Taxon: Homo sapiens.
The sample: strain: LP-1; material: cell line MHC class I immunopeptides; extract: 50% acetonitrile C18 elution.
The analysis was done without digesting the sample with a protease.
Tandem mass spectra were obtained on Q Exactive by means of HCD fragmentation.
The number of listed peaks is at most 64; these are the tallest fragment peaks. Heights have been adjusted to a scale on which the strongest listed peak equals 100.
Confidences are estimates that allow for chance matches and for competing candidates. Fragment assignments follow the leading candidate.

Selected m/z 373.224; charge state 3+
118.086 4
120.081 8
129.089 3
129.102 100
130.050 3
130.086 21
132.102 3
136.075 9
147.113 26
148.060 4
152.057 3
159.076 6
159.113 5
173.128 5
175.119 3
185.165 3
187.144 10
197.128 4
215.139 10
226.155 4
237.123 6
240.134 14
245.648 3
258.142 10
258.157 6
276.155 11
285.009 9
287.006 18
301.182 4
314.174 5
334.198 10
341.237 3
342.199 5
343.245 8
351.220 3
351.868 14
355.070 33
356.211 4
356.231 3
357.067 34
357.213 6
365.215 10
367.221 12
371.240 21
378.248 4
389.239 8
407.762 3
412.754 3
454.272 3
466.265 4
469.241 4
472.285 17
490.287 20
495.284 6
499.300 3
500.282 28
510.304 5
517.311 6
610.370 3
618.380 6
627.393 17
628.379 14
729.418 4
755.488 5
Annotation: 129.102 = y1-H2O, 500.282 = b4, 147.113 = y1, 130.086 = y1-NH3, 371.240 = b3, 490.287 = y4, 472.285 = a4, 628.379 = b5, 367.221 = precursor-H2O^3, 276.155 = y2, 365.215 = b6^2, 258.142 = y2-H2O, 389.239 = y3, 343.245 = a3, 618.380 = y5, 258.157 = b2, 301.182 = y5-NH3^2, 729.418 = b6, 356.211 = b6-H2O^2, 245.648 = y4^2, 412.754 = b7-H2O^2, 610.370 = b5-H2O
Assignment: RTLEKTLEK, almost certain
Share of listed intensity explained: 52%
Protein match: Leucine-rich repeat and coiled-coil domain-containing protein 1 (LRRCC1, Q9C099)
Residues: 522-530
Precursor neutral mass: 1116.650 Da